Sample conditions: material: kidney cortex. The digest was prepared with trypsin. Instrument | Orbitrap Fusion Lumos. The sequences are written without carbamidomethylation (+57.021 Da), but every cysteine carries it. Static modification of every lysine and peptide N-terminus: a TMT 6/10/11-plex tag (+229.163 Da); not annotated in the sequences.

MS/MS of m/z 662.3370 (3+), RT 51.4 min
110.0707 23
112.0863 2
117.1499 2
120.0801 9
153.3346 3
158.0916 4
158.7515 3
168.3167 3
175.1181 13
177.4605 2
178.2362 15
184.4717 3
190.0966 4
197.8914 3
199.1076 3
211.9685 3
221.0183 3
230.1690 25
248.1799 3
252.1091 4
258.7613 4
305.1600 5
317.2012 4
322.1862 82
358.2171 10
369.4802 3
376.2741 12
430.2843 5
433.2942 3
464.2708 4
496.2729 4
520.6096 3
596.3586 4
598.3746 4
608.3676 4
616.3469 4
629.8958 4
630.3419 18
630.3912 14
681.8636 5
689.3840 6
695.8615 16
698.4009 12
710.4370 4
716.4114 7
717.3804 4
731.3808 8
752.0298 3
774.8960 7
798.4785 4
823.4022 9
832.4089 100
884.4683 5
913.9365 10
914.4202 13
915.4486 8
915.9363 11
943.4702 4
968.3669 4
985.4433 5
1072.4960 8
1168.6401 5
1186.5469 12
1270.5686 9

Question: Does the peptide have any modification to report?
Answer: Modifications to report: none.

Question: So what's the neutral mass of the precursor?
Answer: The calculation (m/z − 1.00728) × 3 returns 1983.989 Da.

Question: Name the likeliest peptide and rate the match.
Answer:
#1 SLERPTSATSMASDFR - high, 99%

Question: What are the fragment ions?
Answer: 112.0863: imm. R-NH3, 120.0801: imm. F, 158.0916: y1-NH3, 175.1181: y1, 199.1076: internal-PT, 230.1690: intact tag, 305.1600: y2-NH3, 317.2012: b1, 322.1862: y2, 358.2171: b4^2+, 430.2843: b2, 630.3419: b10^2+, 695.8615: b11^2+, 698.4009: b4-NH3, 731.3808: b12^2+, 774.8960: b13^2+, 823.4022: b14-H2O^2+, 832.4089: b14^2+, 985.4433: y9, 1270.5686: y12

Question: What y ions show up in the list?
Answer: y1, y2, y9 and y12.